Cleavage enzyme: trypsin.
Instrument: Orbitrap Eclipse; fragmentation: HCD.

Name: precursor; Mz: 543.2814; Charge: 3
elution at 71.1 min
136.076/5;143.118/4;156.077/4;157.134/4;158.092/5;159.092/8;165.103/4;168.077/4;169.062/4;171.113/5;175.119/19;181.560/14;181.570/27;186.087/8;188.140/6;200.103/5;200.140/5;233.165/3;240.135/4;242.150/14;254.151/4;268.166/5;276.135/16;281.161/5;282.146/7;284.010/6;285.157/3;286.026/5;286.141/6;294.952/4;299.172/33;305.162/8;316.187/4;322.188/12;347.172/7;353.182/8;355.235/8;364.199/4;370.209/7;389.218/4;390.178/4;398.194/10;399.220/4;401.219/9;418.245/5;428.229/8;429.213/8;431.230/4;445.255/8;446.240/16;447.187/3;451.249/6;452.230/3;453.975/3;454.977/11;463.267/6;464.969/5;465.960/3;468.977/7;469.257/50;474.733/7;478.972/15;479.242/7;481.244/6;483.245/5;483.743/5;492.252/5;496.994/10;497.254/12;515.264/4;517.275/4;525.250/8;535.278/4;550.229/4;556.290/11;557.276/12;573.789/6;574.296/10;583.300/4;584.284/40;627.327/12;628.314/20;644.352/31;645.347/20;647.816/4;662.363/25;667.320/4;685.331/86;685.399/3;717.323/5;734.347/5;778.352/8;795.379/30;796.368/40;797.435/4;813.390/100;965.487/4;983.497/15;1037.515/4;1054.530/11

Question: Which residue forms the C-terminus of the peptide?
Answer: That is arginine (R).

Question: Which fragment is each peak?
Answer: immonium K(ac) at 143.118; a2 at 158.092; b2-H2O at 168.077; b2-NH3 at 169.062; int(GL) at 171.113; y1 at 175.119; b2 at 186.087; int(QA) at 200.103; int(AK[Acetyl]) at 242.150; int(FQ) at 276.135; b3-H2O at 281.161; b3-NH3 at 282.146; b3 at 299.172; y2-NH3 at 305.162; y2 at 322.188; int(FQA) at 347.172; int(QAK[Acetyl]) at 370.209; int(LFQ) at 389.218; y6-H2O(2+) at 398.194; b7-H2O(2+) at 399.220; a4 at 418.245; b4-H2O at 428.229; b4-NH3 at 429.213; b4 at 446.240; y3-H2O at 451.249; y3-NH3 at 452.230; y3 at 469.257; y7-H2O(2+) at 483.245; y7-NH3(2+) at 483.743; y7(2+) at 492.252; int(FQAK[Acetyl]) at 517.275; b5-H2O at 556.290; b5-NH3 at 557.276; b5 at 574.296; y4 at 584.284; b6-H2O at 627.327; b6-NH3 at 628.314; y5-H2O at 667.320; y5 at 685.331; y6-H2O at 795.379; y6-NH3 at 796.368; b7-H2O at 797.435; y6 at 813.390; y7-H2O at 965.487; y7 at 983.497; y8-NH3 at 1037.515; y8 at 1054.530

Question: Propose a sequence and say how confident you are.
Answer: QGLFQAK[Acetyl]QTDFFR (confidence 99%)

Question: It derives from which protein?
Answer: Translocation protein SEC62 (SEC62, P21825), residues 36 to 48.

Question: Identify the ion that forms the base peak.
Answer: m/z 813.390 represents y6, namely the last 6 residues (QTDFFR), charge 1+.

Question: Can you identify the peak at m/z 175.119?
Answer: m/z 175.119, ion y1, the last residue (R), charge 1+.

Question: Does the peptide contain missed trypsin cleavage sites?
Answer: None present.